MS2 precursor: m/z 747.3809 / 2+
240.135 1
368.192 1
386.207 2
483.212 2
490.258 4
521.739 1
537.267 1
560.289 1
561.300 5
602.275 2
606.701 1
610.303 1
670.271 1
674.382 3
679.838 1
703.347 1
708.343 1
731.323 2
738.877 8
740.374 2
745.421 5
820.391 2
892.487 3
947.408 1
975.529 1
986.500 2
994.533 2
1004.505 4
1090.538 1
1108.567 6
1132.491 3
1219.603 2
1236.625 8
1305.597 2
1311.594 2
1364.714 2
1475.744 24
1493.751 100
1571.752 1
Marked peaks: 490.258 [y4] | 561.300 [y5 +A] | 674.382 [y6 +L] | 745.421 [y7 +A] | 892.487 [y8 +F] | 1108.567 [y10 +DT] | 1236.625 [y11 +Q] | 1364.714 [y12 +K] | 386.207 [b3 +EKQ] | 602.275 [b5 +DT] | 820.391 [b7 +FA] | 1004.505 [b9 +LA] | 1219.603 [b11 +SQ] | 610.303 [b11^2] | 975.529 [y9-H2O] | 1090.538 [y10-H2O] | 240.135 [b2-H2O] | 368.192 [b3-H2O] | 483.212 [b4-H2O] | 731.323 [b6-H2O] | 986.500 [b9-H2O] | 537.267 [b10-H2O^2] | 738.877 [prec-NH3^2]
Proposed peptide: EKQDTFALASQQK - 99%
Modified residues: none
Monoisotopic mass: 1492.7522 Da
Precursor mass error: -3.3 ppm
Source protein: 3-ketoacyl-CoA thiolase, peroxisomal (ACAA1, P09110)
Location: 197-209
Measured neutral mass: 1492.747 Da

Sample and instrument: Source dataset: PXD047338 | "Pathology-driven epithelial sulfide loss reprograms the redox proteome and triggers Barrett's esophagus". Taxonomy: Homo sapiens. The digestion used trypsin. Analysis was carried out on timsTOF Pro 2.